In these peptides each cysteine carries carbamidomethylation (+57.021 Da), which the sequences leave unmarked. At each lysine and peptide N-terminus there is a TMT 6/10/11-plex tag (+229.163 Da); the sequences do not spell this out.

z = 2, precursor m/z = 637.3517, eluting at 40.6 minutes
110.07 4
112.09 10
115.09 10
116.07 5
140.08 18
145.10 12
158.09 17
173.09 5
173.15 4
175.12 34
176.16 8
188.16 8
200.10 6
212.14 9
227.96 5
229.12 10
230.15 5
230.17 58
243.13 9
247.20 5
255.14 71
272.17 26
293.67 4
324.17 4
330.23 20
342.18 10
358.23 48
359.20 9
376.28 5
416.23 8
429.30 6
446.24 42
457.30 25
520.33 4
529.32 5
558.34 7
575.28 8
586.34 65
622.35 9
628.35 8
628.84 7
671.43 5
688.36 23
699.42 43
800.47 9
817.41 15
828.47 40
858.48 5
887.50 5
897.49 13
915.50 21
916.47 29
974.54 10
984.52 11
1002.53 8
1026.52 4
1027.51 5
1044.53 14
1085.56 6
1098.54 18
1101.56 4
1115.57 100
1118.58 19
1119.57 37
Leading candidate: QVELESSPR (0.99)
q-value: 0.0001
Measured neutral mass: 1272.689 Da
Fragment matches: y1 = 175.12, y2 = 272.17, y3 = 359.20, y4 = 446.24, y5 = 575.28, y6 = 688.36, y7 = 817.41, y8 = 916.47, b1 = 358.23, b2 = 457.30, b3 = 586.34, b4 = 699.42, b5 = 828.47, b6 = 915.50, b7 = 1002.53, y1-17 = 158.09, y2-17 = 255.14, y3-17 = 342.18, b6-18 = 897.49, b7-18 = 984.52, a1 = 330.23, a2 = 429.30, a3 = 558.34, a4 = 671.43, a5 = 800.47, a6 = 887.50, a7 = 974.54, precursor-18^2+ = 628.35, precursor-17^2+ = 628.84, internal-VE = 229.12, internal-EL = 243.13, Imm-R-17 = 112.09, tag ion = 230.17

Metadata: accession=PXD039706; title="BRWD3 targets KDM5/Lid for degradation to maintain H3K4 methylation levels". This sample is of Drosophila melanogaster origin. Recorded for this sample: material: embryos; time: 18-24 h after egg laying; extract: anti-HA immunoprecipitation; mixed conditions: BRWD3-HA IP and Oregon-R control IP, 3 replicates each. For digestion, trypsin was used. Mass spectrometer: Orbitrap Fusion. Fragmentation method: HCD.